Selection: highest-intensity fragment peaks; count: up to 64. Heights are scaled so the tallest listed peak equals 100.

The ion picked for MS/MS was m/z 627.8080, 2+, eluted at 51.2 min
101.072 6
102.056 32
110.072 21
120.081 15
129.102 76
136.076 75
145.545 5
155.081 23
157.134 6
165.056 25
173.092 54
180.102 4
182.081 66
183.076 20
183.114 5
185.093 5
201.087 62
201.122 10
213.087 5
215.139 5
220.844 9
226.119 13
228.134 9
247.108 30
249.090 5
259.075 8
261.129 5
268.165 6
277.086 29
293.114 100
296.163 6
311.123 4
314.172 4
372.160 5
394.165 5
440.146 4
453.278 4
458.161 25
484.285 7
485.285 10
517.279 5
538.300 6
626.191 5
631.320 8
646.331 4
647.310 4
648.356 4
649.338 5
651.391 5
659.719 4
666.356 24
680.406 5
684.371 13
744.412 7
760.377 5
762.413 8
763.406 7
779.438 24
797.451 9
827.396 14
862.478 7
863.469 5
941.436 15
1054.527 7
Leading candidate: EALNKQIM[Oxidation]EY
Certainty: 99%
Mods: oxidation on M8; Chemical formula: C54H87N13O19S; Share of listed intensity explained: 63%; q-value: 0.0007; Neutral mass: 1253.601 Da; Order taken from the database: E1-A2, K5-Q6
Peak assignments: 101.072 (immonium Q), 102.056 (a1), 136.076 (immonium Y), 173.092 (a2), 182.081 (y1), 183.076 (b2-H2O), 201.087 (b2), 228.134 (internal LN), 249.090 (internal M[Oxidation]E-CO), 259.075 (internal M[Oxidation]E-H2O), 261.129 (internal IM[Oxidation]), 277.086 (internal M[Oxidation]E), 293.114 (y2-H2O), 296.163 (b3-H2O), 311.123 (y2), 314.172 (b3), 440.146 (y3-H2O), 458.161 (y3), 484.285 (internal LNKQ), 517.279 (internal KQIM[Oxidation]), 538.300 (b5-H2O), 666.356 (b6-H2O), 684.371 (b6), 779.438 (b7-H2O), 797.451 (b7), 827.396 (y6), 941.436 (y7), 1054.527 (y8)

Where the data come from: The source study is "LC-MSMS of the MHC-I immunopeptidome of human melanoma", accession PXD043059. Species: Homo sapiens. The sample: extract: MHC class I immunoprecipitated peptides. No digest: the peptides were measured without adding a protease. Instrument used: orbitrap.